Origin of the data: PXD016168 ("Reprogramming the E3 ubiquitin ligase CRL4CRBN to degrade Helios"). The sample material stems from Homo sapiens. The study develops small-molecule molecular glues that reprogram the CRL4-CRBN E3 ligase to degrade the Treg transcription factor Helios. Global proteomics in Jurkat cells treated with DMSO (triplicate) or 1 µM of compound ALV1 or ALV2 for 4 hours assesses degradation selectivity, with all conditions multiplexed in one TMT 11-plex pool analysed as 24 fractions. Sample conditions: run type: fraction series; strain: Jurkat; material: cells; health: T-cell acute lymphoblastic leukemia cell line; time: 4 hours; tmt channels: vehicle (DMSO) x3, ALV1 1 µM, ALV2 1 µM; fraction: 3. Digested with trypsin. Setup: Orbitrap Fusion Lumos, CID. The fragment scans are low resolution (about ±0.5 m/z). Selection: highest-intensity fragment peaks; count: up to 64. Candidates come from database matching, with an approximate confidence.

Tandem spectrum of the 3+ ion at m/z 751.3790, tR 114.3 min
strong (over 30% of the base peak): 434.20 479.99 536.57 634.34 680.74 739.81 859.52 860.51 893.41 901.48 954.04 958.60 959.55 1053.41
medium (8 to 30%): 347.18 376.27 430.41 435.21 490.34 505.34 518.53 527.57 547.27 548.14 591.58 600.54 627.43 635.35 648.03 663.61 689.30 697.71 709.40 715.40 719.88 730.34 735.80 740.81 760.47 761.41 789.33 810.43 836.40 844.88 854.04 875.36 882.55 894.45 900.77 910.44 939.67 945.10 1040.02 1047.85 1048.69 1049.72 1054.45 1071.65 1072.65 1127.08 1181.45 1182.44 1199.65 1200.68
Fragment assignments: 347.18 y3, 434.20 y4, 547.27 y5, 634.34 y6, 836.40 y8, 893.41 y9, 1053.41 y10, 1181.45 y11, 648.03 y12^2, 505.34 b2, 689.30 b4, 760.47 b5, 859.52 b6, 958.60 b7, 1071.65 b8, 1199.65 b9, 600.54 b9^2, 680.74 b10^2, 910.44 b15^2, 591.58 y11^2 or b9-18^2, 435.21 y4+i, 635.35 y6+i, 761.41 b5+i, 860.51 b6+i, 894.45 y9+i
Putative IDs:
- (+229.16)-FQPSAVVLQC(+57.02)GSDSLSGDR - very high
Chemical formula: C92[13C]4H155N26[15N]O33S
Theoretical neutral mass: 2251.1106 Da
Share of listed intensity explained: 44%
Bonds covered: 13 of 18
Source protein: Histone deacetylase 1 (HDAC1, Q13547)
Protein positions: 252-270
Termini: one end was not made by the enzyme
Residues the ladder does not order: F1-Q2, P3-S4, S12-D13, G17-R19